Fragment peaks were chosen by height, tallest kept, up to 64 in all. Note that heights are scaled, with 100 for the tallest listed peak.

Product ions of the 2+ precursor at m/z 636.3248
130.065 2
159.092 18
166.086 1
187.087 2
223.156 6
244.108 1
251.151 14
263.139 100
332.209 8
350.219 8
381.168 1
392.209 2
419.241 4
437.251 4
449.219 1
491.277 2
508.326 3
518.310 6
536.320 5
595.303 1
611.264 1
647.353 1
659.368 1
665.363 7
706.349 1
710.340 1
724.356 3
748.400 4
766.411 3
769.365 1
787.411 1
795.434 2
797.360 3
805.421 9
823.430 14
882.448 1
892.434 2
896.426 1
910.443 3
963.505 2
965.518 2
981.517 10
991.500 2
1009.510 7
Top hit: HLVSVETGWPF
Confidence in the match: very strong, 99%
Modified residues: none
Precursor mass error: +0.3 ppm
Bonds covered: 9 of 10
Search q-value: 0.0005
From protein: Pyruvate dehydrogenase E1 component subunit beta, mitochondrial (pdhb-1, O44451)
Position in protein: 280-290
Measured neutral mass: 1270.635 Da
Peptide ends: one end was not made by the enzyme
Order not fixed by the main ion series: H1-L2
Ion assignments: [(159.092, "immonium W"), (166.086, "y1"), (223.156, "a2"), (244.108, "int GW"), (251.151, "b2"), (263.139, "y2"), (332.209, "b3-H2O"), (350.219, "b3"), (419.241, "b4-H2O"), (437.251, "b4"), (449.219, "y3"), (508.326, "a5"), (518.310, "b5-H2O"), (536.320, "b5"), (647.353, "b6-H2O"), (665.363, "b6"), (748.400, "b7-H2O"), (766.411, "b7"), (795.434, "a8"), (805.421, "b8-H2O"), (823.430, "b8"), (981.517, "a9"), (991.500, "b9-H2O"), (1009.510, "b9")]

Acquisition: The sample analysed here came from Caenorhabditis elegans. Protein cleavage by chymotrypsin.